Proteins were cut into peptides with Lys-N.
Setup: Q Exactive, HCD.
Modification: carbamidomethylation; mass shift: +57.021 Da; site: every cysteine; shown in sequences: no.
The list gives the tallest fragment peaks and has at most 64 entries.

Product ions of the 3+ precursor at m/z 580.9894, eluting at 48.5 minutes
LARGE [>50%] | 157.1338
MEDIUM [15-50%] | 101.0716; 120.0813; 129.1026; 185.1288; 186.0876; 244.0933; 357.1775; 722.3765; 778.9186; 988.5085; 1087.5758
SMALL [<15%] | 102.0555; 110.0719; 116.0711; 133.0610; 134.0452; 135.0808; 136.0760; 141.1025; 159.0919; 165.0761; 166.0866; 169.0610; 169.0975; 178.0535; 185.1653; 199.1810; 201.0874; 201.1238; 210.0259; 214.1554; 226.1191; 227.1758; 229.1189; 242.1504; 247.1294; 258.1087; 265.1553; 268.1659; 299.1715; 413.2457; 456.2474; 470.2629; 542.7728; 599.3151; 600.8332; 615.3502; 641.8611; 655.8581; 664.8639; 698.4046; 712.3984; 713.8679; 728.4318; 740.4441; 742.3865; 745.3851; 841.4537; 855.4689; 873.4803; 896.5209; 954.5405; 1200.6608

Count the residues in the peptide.
The peptide is 15 residues long.

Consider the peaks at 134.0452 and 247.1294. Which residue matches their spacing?
The gap is 113.0842, which matches leucine or isoleucine (L/I), residue mass 113.0841.

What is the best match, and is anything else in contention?
ALIDQLVDKNRDLLD - 99%

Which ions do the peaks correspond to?
101.0716 imm Q
134.0452 y1
157.1338 a2
185.1288 b2
199.1810 internal LI-CO
214.1554 internal QL-CO
227.1758 internal LI
229.1189 y2-H2O
242.1504 internal QL
244.0933 internal DQ
247.1294 y2
357.1775 internal IDQ
456.2474 internal DQLV
470.2629 internal LIDQ
600.8332 y10++
655.8581 y11-H2O++
664.8639 y11++
713.8679 y12-NH3++
722.3765 y12++
745.3851 y6
778.9186 y13++
855.4689 y7-H2O
873.4803 y7
988.5085 y8
1087.5758 y9
1200.6608 y10